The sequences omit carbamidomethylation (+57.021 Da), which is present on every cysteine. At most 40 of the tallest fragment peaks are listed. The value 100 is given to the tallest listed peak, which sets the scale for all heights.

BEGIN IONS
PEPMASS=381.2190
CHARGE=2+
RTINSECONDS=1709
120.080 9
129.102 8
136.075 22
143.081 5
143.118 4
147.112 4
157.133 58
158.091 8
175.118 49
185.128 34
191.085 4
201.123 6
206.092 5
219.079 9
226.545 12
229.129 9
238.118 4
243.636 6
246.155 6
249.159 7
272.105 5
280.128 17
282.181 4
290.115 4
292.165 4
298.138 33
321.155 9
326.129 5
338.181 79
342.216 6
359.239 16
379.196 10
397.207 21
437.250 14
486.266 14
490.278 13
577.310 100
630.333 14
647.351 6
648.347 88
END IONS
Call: IASMIAR
Confidence in the match: confident, 99%
Modifications: none
Chemical formula: C32H60N10O9S
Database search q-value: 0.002
Protein: Probable tRNA sulfurtransferase (thiI, H9UAT2)
Protein positions: 269-275
Protein's organism: Fervidobacterium pennivorans
Neutral mass: 760.423 Da
Peak identities:
| m/z | ion |
|---|---|
| 175.118 | y(1) |
| 246.155 | y(2) |
| 359.239 | y(3) |
| 490.278 | y(4) |
| 577.310 | y(5) |
| 648.347 | y(6) |
| 185.128 | b(2) |
| 158.091 | y(1)-NH3 |
| 229.129 | y(2)-NH3 |
| 342.216 | y(3)-NH3 |
| 630.333 | y(6)-H2O |
| 157.133 | a(2) |
| 191.085 | int SM-CO |
| 219.079 | int SM |
| 272.105 | int ASM-H2O |
| 290.115 | int ASM |

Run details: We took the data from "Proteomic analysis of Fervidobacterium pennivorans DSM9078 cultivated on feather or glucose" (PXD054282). Organism of origin: Fervidobacterium pennivorans DSM 9078. Recorded for this sample: strain: DSM 9078; genome: CP003260. For digestion, trypsin was used. Measurements were performed with Orbitrap Exploris 480 as the instrument.